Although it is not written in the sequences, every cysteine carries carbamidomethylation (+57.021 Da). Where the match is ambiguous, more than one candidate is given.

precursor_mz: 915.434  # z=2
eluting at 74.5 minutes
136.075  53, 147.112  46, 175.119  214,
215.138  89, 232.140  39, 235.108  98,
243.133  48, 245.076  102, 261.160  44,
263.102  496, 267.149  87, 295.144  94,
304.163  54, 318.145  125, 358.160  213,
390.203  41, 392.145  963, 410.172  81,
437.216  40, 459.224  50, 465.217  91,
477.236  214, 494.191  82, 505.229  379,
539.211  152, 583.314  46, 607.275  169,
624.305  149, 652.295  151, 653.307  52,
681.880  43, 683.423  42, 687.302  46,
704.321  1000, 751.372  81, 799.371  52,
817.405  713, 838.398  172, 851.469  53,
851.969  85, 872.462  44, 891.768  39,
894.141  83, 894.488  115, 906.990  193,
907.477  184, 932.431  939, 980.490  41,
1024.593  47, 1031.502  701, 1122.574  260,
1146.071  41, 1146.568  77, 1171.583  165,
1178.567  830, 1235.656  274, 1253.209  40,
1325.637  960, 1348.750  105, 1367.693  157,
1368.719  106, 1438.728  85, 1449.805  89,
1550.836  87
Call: FDEIFFVDLPSSEER, probability 0.99
Molecular formula: C84H120N18O28; Calculated mass: 1828.8519 Da; Backbone bonds with an ion: 10 of 14; Organism: Synechocystis sp.; Neutral mass: 1828.853 Da; Residues whose order the peaks leave open: F1-D2, P10-E13
Fragment assignments: 704.321 (y_6), 392.145 (b_3), 1325.637 (y_11), 932.431 (y_8), 1178.567 (y_10), 817.405 (y_7), 1031.502 (y_9), 263.102 (b_2), 505.229 (b_4), 477.236 (a_4), 175.119 (y_1), 358.160 (internal DEI), 652.295 (b_5), 624.305 (a_5), 245.076 (internal DE), 235.108 (a_2), 295.144 (internal FF), 215.138 (internal EI-CO), 267.149 (internal FF-CO), 1438.728 (y_12), 304.163 (y_2), 799.371 (b_6), 243.133 (internal EI), 261.160 (internal IF), 390.203 (internal EIF)

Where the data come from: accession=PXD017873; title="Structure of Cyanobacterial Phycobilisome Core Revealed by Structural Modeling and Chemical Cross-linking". Sample source (organism): Synechocystis sp. PCC 6803 substr. GT-S. Experimental condition: treatment: BS3 chemical cross-linking. The digestion used trypsin. Tandem mass spectra were obtained on Q Exactive HF.